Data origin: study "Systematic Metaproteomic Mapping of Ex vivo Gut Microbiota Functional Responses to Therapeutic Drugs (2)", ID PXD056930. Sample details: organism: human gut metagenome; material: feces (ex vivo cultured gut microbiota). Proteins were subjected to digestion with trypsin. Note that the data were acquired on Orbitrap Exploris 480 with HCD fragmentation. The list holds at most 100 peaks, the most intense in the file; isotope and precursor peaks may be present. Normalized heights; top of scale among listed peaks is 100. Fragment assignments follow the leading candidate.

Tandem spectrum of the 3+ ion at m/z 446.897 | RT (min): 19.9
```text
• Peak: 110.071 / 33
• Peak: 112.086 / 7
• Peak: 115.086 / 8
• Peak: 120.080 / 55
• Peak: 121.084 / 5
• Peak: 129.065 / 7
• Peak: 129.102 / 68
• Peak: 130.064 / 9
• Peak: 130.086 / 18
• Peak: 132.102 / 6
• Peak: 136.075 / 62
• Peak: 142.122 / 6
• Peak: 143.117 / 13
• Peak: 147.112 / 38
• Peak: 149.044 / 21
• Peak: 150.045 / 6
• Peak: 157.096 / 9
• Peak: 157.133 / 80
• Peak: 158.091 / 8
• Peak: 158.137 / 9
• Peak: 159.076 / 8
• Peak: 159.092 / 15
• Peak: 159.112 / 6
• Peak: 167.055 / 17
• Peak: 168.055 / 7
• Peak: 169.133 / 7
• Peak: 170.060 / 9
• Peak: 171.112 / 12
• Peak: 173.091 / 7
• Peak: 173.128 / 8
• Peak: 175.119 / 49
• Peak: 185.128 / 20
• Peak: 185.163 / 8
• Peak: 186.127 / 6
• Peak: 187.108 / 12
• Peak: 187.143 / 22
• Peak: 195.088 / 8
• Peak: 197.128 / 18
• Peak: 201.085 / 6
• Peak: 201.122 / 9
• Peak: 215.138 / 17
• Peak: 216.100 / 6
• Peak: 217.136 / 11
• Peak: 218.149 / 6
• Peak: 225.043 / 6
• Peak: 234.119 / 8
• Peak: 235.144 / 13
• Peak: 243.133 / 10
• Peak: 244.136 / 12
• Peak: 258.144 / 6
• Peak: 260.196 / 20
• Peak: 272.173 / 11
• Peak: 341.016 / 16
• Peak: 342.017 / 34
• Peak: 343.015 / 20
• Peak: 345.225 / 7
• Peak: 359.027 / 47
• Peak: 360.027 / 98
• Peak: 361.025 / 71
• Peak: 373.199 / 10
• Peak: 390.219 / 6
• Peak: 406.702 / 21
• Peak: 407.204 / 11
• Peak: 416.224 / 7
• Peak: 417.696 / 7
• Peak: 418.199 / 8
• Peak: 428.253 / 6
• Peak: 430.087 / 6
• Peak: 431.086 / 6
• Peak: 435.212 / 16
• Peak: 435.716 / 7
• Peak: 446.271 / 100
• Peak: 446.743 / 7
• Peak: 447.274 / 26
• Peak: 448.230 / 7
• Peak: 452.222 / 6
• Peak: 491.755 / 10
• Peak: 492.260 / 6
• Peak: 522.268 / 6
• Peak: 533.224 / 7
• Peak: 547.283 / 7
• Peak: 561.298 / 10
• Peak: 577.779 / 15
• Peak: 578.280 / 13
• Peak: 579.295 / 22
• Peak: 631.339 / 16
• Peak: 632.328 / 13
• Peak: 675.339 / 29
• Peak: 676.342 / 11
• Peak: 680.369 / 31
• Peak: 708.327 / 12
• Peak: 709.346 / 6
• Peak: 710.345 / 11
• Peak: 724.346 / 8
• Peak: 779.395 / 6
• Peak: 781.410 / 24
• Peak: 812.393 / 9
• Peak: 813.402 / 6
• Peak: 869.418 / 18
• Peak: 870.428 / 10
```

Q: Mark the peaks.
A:
- imm H, 110.071
- imm R-NH3, 112.086
- a2, 157.133
- y1-NH3, 158.091
- a2 iso1, 158.137
- y1, 175.119
- b2, 185.128
- y7++, 406.702
- y7++ iso1, 407.204
- y8++, 435.212
- y8++ iso1, 435.716
- y9++, 491.755
- y9++ iso1, 492.260
- y5, 561.298
- y11++, 577.779
- y11++ iso1, 578.280
- y6, 675.339
- y6 iso1, 676.342
- y7, 812.393
- y7 iso1, 813.402
- y8, 869.418
- y8 iso1, 870.428

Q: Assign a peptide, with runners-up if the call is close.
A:
1. AIGDIGHNDSIAR, near certain, 99%

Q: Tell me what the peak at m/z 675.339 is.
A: m/z 675.339 corresponds to y6, i.e. the last 6 residues (NDSIAR), charge 1+.

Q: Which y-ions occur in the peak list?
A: y1, y5, y6, y7, y8, y9 and y11.

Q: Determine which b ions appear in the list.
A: b2.

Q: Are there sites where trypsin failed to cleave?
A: None were missed.